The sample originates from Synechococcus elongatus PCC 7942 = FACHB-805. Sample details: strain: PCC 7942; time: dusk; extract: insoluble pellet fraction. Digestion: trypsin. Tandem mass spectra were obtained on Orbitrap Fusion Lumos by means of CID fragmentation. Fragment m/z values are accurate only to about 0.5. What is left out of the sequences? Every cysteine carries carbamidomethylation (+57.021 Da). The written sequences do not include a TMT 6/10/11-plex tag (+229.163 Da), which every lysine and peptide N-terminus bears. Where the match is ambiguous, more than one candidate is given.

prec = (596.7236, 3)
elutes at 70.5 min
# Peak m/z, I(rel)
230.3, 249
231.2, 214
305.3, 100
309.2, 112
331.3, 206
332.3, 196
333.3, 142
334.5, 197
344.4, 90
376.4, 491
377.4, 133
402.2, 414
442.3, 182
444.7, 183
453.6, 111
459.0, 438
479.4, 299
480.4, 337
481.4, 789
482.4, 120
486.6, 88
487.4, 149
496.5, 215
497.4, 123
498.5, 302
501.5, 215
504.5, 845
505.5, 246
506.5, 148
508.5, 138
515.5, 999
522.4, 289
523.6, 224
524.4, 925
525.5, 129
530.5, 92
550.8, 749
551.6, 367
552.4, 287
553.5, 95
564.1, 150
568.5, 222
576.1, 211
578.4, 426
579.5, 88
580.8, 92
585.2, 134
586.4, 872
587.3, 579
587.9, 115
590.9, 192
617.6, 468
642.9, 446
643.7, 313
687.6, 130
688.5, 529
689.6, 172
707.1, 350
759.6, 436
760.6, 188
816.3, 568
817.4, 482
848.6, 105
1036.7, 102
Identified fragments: 376.4 y1; 377.4 y1 isotope; 459.0 b4²⁺; 487.4 y2-NH3; 504.5 y2; 505.5 y2 isotope; 515.5 b5²⁺; 586.4 b7²⁺; 590.9 prec-H2O³⁺; 617.6 y3; 642.9 b8²⁺; 688.5 y4; 689.6 y4 isotope; 707.1 b9²⁺; 759.6 y5; 760.6 y5 isotope
Best hit: KSELIAAIQK (very strong)
Modifications: only the fixed ones
Monoisotopic mass: 1787.1489 Da
Error: +0.0 ppm
Intensity explained: 37%
Cleavages seen: 6 of 9